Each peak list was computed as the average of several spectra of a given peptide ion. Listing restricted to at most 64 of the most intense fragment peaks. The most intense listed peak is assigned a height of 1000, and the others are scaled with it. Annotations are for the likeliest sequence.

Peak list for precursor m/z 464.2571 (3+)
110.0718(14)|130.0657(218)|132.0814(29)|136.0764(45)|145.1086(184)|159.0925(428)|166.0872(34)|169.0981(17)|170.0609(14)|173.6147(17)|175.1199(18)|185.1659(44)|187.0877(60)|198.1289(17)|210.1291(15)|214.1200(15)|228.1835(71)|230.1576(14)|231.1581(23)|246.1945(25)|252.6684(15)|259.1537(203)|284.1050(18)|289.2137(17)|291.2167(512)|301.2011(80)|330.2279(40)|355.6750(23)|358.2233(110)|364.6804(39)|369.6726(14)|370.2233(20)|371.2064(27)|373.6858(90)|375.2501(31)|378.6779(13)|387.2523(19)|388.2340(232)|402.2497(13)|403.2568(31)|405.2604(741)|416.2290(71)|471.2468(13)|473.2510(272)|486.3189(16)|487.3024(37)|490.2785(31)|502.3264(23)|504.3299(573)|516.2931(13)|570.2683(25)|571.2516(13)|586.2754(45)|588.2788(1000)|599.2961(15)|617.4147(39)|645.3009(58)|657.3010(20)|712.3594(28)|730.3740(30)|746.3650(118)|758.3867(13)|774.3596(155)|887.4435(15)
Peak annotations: 291.2167 is y1+ +K[iTRAQ4plex], 405.2604 is y2+ +N, 504.3299 is y3+ +V, 252.6684 is y3++, 617.4147 is y4+ +I, 402.2497 is y5++ +W, 259.1537 is b1+ +[iTRAQ4plex]-N, 358.2233 is b2+ +V, 473.2510 is b3+ +D, 588.2788 is b4+ +D, 774.3596 is b5+ +W, 887.4435 is b6+ +I, 387.2523 is y2-H2O+, 388.2340 is y2-NH3+, 486.3189 is y3-H2O+, 487.3024 is y3-NH3+, 570.2683 is b4-H2O+, 571.2516 is b4-NH3+, 231.1581 is a1+, 330.2279 is a2+, 746.3650 is a5+, 214.1200 is VN internal, 159.0925 is imm. W, 145.1086 is intact tag
Candidates, best first: {"[iTRAQ4plex]-NVDDWIVNK[iTRAQ4plex]": "99%"}
Molecular formula: C57[13C]6H99N15[15N]2O18
Share of listed intensity explained: 77%
Bonds covered: 8 of 8
Protein match: Serine-repeat antigen protein 5 (SERA5, Q9TY95)
Position in protein: 500-508
Protein's organism: Plasmodium falciparum

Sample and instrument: organism=Plasmodium falciparum. Fragmentation used: HCD.